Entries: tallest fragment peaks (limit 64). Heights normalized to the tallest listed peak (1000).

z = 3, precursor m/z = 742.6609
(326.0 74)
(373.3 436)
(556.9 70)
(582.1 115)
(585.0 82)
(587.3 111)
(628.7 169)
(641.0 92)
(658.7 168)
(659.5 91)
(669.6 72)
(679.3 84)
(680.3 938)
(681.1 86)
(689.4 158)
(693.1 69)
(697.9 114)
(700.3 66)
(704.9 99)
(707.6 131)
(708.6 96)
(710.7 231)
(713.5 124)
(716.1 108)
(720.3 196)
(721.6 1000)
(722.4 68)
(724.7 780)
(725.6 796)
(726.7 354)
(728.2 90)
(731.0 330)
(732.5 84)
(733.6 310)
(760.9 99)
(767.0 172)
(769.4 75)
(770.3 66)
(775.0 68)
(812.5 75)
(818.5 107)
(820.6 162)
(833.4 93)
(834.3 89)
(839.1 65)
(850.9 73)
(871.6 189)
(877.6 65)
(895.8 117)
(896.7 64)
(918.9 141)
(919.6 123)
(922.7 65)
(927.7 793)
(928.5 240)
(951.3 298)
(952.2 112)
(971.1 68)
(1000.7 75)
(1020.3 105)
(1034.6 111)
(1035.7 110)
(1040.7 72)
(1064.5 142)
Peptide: STHM[+15.9949]TDEMDKYGNIVDPEK
Probability: 99%
Modified residues: oxidation on M4
Chemical formula: C92H144N24O36S2
Calculated monoisotopic mass: 2224.9616 Da
Intensity explained: 34%
Backbone bonds with an ion: 12 of 18
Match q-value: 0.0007
From protein: Listeria/Bacterioides repeat-containing protein (SAMN02745229_03511, A0A1M6DFM6)
Neutral mass: 2224.961 Da
Order not shown by the fragments: S1-T2, T5-D6, M8-D9, G12-N13, V15-D16, P17-E18
Peak identities: [(373.3, "y3"), (587.3, "y5"), (700.3, "y6"), (871.6, "y8"), (1034.6, "y9"), (582.1, "y10²⁺"), (704.9, "y12²⁺"), (769.4, "y13²⁺"), (877.6, "y15²⁺"), (951.3, "y16²⁺"), (680.3, "y17³⁺"), (689.4, "b6"), (1064.5, "b9"), (820.6, "b14²⁺"), (927.7, "b16²⁺"), (1040.7, "b18²⁺"), (669.6, "b11-H2O²⁺"), (697.9, "b12-H2O²⁺")]

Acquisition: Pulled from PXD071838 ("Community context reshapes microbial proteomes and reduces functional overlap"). Cleaved with trypsin. Fragmented using CID. Low-resolution MS/MS; allow 0.5 m/z on fragment masses.